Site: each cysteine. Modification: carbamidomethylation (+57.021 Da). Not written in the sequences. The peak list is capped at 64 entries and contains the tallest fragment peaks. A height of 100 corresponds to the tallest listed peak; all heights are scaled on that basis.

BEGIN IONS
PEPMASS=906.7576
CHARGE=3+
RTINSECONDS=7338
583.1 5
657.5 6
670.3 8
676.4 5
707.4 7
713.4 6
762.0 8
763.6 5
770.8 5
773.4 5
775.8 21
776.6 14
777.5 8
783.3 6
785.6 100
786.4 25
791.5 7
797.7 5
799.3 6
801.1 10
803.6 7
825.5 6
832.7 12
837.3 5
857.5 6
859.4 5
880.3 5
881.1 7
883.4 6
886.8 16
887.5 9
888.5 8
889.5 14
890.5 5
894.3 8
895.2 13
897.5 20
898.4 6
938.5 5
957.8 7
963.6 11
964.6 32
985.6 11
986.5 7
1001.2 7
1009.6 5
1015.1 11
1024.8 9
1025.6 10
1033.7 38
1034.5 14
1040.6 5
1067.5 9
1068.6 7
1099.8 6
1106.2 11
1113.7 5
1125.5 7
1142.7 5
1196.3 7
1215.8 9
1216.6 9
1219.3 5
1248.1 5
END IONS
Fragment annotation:
y(5): 583.1
y(6) +S: 670.3
y(8) +NL: 897.5
y(10) +DL: 1125.5
y(18)^2+: 964.6
y(19)^2+ +T: 1015.1
b(8): 791.5
b(8)-H2O: 773.4
y(8) 13C: 898.4
Potential peptides:
#1 TSVPSMSTPFTNSNAADLNLSSDFSK (fairly high, 90%)
Modifications: none
Precursor mass error: +0.7 ppm
Share of listed intensity explained: 15%
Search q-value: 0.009
Observed mass: 2717.251 Da

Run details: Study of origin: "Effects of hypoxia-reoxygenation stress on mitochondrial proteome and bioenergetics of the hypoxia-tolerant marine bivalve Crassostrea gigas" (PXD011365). Species sampled: Magallana gigas. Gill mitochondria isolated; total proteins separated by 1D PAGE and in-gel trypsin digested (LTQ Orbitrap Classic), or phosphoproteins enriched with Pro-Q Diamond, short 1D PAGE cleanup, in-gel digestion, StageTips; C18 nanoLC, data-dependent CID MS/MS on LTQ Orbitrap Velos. Sample details: material: gill mitochondria; extract: phosphoprotein-enriched mitochondrial proteins. Digested with trypsin. Frag. method: CID. Expect fragment mass errors of up to 0.5 m/z.